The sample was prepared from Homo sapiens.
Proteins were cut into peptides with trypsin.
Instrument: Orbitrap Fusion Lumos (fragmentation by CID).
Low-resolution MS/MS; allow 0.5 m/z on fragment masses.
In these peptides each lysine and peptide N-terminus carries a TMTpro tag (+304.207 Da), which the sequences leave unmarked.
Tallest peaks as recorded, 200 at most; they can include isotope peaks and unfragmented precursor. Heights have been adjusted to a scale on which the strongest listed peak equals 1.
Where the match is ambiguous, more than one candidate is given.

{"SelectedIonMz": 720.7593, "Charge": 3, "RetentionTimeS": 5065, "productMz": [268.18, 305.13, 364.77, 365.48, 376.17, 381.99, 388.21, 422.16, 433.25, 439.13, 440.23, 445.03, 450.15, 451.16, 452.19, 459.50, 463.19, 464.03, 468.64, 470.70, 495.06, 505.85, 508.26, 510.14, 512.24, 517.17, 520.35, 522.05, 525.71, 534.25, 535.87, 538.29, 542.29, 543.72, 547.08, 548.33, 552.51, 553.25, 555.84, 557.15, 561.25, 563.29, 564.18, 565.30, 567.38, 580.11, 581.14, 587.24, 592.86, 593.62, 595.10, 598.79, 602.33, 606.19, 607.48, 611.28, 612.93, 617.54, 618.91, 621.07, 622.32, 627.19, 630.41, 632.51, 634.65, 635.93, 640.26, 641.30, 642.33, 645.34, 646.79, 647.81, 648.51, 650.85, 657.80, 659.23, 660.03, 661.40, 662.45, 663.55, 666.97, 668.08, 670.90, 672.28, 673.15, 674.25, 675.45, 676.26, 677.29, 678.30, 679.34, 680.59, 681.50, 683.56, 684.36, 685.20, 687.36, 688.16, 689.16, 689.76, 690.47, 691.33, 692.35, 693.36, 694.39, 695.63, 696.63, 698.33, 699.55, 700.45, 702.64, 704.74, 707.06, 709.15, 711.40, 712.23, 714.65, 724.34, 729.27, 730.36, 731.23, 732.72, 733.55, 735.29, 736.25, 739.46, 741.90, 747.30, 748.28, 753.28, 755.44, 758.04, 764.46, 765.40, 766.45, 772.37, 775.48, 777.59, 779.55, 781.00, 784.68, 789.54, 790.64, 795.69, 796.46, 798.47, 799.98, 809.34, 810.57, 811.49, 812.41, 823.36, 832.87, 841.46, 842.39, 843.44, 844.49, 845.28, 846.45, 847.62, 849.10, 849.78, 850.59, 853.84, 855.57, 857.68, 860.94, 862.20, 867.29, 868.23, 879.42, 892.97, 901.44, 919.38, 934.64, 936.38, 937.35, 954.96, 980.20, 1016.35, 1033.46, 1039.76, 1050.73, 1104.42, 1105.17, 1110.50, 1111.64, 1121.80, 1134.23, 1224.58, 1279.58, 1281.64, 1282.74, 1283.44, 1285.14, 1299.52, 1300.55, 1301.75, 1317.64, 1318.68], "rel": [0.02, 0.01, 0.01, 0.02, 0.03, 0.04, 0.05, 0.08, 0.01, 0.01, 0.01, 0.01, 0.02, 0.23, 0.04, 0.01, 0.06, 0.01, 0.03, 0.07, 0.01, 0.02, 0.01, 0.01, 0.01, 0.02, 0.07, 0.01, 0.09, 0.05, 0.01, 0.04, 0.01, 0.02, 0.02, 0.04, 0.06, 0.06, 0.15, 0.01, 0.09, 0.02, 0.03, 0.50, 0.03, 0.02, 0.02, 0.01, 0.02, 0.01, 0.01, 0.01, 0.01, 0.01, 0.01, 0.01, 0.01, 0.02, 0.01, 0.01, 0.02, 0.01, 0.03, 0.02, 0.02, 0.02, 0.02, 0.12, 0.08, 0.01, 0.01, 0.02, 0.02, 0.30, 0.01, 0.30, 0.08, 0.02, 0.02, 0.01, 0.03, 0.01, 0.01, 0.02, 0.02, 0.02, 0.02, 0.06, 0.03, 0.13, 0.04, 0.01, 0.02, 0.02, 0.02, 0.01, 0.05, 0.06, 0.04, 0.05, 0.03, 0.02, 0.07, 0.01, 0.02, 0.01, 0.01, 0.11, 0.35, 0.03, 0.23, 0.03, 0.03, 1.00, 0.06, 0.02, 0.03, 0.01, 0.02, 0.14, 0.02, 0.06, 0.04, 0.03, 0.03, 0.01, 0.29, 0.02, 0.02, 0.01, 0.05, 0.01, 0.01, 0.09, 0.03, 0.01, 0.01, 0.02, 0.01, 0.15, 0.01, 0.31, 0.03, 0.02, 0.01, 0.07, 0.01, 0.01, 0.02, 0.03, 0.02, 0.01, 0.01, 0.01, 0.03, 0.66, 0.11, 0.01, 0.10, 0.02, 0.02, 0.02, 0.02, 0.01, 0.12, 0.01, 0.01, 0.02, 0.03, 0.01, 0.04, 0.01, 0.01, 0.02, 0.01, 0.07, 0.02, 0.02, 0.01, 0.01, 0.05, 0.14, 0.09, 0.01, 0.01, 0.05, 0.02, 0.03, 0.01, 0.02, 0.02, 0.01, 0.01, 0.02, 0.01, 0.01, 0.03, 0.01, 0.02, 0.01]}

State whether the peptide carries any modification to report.
No modification to report.

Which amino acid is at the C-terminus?
Residue: lysine (K).

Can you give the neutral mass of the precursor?
2159.256 Da, obtained as 3 × (m/z − 1.00728).

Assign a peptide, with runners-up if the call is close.
ASPGLLPVANGNSLNK
Confidence: secure

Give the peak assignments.
  376.17 b1
  422.16 b6 2+
  451.16 y1
  452.19 y1 iso1
  463.19 b2
  464.03 b2 iso1
  525.71 y7 2+
  555.84 b9 2+
  561.25 y8 2+
  565.30 y2
  641.30 b11 2+
  650.85 y10-NH3 2+ or y10-H2O 2+
  659.23 y10 2+
  678.30 y3
  679.34 y3 iso1
  698.33 b12 2+
  730.36 b5
  731.23 b5 iso1
  741.90 b13 2+
  765.40 y4
  766.45 y4 iso1
  789.54 b14-H2O 2+
  843.44 b6
  844.49 b6 iso1
  846.45 b15-H2O 2+
  855.57 b15 2+
  879.42 y5
  936.38 y6
  937.35 y6 iso1
  1033.46 y7-NH3
  1224.58 b10

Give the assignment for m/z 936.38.
At m/z 936.38: y6, corresponding to the last 6 residues (GNSLNK), charge 1+.

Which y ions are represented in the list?
y1, y2, y3, y4, y5, y6, y7, y8 and y10.